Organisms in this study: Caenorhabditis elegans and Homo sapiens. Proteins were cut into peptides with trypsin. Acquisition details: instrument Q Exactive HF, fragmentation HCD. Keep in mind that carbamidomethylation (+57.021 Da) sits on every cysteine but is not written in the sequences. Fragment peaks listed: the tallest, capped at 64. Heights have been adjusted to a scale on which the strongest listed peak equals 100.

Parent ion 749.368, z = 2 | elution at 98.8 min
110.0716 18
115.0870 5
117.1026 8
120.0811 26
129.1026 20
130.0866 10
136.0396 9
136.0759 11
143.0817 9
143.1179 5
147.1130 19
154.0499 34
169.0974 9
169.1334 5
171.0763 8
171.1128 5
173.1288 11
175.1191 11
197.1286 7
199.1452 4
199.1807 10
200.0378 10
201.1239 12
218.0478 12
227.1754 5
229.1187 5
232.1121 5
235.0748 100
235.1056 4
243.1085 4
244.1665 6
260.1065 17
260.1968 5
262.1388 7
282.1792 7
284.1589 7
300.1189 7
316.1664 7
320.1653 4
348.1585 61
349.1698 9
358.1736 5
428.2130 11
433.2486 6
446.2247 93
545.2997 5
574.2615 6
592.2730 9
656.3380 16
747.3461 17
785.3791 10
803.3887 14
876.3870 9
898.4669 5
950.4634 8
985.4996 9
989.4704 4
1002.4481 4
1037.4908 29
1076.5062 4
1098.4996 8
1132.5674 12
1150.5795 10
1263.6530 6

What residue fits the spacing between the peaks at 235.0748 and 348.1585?
Gap of 113.0837 observed, consistent with residue mass 113.0841 for leucine or isoleucine (L/I).

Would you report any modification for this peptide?
Yes. Reportable: oxidation on M2.

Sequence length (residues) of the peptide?
14 residues long.

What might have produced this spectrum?
* SM(ox)LISFGSNVPSDK - 99%

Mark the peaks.
y1 147.11, y2 262.14, y3 349.17, y4 446.22, y5 545.30, y8 803.39, y9 950.46, y10 1037.49, y11 1150.58, y12 1263.65, b2 235.07, b3 348.16, y1-H2O 129.10, y1-NH3 130.09, y4-H2O 428.21, y8-H2O 785.38, y11-H2O 1132.57, b2-CH4SO 171.08, b3-CH4SO 284.16, a3 320.17, int. VP-CO 169.13, int. IS-CO 173.13, int. VP 197.13, int. LI-CO 199.18, int. IS 201.12, int. LI 227.18, int. SF 235.11, int. PSD 300.12, int. GSNV 358.17, imm F 120.08

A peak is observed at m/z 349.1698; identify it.
At m/z 349.1698 the ion is y3, which denotes the last 3 residues (SDK), charge 1+.

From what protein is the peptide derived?
UDP-glucuronosyltransferase (ugt-26, H2KYQ0, Caenorhabditis elegans), residues 303 to 316.